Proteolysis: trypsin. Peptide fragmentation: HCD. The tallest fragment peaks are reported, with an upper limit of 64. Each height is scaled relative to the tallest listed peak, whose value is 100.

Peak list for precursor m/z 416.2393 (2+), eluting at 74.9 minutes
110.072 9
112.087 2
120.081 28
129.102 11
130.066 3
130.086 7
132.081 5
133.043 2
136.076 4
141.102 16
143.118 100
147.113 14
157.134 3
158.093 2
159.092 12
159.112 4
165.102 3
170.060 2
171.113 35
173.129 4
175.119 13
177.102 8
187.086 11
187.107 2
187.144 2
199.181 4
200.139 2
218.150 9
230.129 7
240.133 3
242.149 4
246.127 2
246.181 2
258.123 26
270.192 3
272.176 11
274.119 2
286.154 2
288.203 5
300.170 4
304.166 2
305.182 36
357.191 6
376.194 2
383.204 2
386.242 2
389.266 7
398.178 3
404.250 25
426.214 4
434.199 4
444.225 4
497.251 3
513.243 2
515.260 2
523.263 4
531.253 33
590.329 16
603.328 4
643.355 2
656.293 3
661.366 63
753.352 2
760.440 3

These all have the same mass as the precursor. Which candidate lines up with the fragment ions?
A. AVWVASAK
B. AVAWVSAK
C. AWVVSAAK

The answer is AVAWVSAK, option B. Match counts for b and y ions: 7 for A, 9 for B and 5 for C.

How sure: secure
Peak labels: {"y1-H2O": 129.102, "y1-NH3": 130.086, "a2": 143.118, "y1": 147.113, "imm(W)": 159.092, "int(VS-CO)": 159.112, "b2": 171.113, "int(VS)": 187.107, "y2-H2O": 200.139, "y2": 218.150, "int(AW-CO)": 230.129, "b3": 242.149, "int(AW)": 258.123, "int(WV)": 286.154, "y3": 305.182, "int(VAW)": 357.191, "y4-H2O": 386.242, "y4": 404.250, "int(AWVS)": 444.225, "y5": 590.329, "y6-H2O": 643.355, "y6": 661.366, "y7": 760.440}